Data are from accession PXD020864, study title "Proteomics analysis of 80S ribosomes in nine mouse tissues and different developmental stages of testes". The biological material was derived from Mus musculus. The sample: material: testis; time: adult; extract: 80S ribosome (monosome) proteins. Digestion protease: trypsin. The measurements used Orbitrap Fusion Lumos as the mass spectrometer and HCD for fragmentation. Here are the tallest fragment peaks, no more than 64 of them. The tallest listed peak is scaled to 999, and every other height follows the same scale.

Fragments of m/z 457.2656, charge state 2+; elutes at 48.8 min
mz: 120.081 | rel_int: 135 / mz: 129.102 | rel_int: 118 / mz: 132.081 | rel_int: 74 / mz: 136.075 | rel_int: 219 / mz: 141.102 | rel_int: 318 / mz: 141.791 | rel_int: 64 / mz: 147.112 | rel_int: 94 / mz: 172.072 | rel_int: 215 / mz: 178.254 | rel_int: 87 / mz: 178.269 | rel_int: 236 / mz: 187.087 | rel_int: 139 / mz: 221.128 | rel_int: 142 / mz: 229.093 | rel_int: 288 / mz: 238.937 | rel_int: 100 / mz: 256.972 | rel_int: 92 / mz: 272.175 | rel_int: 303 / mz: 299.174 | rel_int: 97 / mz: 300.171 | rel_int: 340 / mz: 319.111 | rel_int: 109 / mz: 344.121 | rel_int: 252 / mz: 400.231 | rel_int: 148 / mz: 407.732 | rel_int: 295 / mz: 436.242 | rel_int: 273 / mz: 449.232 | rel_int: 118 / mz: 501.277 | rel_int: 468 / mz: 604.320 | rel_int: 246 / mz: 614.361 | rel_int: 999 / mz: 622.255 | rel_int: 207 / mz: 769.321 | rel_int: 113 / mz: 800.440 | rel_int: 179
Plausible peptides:
1. LWITAGPR (0.99)
PTMs: none
Molecular formula: C43H68N12O10
Calculated mass: 912.5181 Da
Error: -1.6 ppm
Matched intensity: 39%
Backbone bonds with an ion: 5 of 7
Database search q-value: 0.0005
Organism: Mus musculus
Precursor neutral mass: 912.517 Da
Residues the ladder does not order: A5-G6, P7-R8
Fragment ions: y2 272.175; y6-NH3 2+ 299.174; b2 300.171; y4 400.231; y5 501.277; y6 614.361; y7 800.440